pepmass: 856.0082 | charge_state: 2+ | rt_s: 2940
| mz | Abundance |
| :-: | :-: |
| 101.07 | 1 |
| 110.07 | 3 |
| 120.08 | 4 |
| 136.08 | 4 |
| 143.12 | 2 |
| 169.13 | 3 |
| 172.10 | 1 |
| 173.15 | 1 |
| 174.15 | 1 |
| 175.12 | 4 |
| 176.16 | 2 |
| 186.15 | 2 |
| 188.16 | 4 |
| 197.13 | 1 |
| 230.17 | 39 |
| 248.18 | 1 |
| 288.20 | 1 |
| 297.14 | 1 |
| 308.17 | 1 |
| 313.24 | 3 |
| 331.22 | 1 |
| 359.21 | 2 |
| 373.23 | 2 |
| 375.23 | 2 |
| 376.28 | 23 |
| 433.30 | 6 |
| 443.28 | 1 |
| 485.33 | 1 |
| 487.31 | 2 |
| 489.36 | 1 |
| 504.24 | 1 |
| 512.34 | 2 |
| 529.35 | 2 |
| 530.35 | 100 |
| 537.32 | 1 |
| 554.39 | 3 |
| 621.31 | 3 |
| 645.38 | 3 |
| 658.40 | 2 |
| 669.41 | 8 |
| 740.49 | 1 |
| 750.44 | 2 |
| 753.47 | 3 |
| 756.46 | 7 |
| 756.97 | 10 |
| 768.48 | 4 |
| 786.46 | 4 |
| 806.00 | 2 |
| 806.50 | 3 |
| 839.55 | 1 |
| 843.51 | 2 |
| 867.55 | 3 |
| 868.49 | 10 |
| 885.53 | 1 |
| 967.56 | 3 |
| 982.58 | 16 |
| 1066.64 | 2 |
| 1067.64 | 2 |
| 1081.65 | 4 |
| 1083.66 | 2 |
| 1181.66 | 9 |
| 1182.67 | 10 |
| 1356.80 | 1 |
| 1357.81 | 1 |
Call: (+229.16)-VPVK(+100.02)DVVDPGK(+229.16) (confidence 0.90)
Modified residues: a TMT 6/10/11-plex tag on the N-terminus, succinylation on K4 and a TMT 6/10/11-plex tag on K11
Calculated monoisotopic mass: 1709.9969 Da
Bonds covered: 7 of 10
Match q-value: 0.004
Protein match: Filamin-C (Flnc, Q8VHX6)
Species: Mus musculus
Stretches of unproven order: V1-K4
Annotated peaks:
* 530.35 = y3+
* 230.17 = tag ion
* 376.28 = y1+
* 1182.67 = b8+ M+1
* 868.49 = b5+
* 1181.66 = b8+
* 433.30 = y2+
* 645.38 = y4+
* 967.56 = b6+
* 753.47 = b4+
* 169.13 = int(PV-CO)
* 1067.64 = b7+ M+1
* 1066.64 = b7+
* 843.51 = y6+
* 512.34 = y3-H2O+
* 197.13 = int(PV)

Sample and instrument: Taxon: Mus musculus. Sample details: strain: C57BL/6 background; material: tibialis anterior muscle; health: mixed: healthy and Duchenne muscular dystrophy models; multiplexed genotypes: wild type, mdx, mdx52 (3 mice each); fraction: IEF fraction 18. For digestion, trypsin was used. Instrument and fragmentation method: Q Exactive, HCD.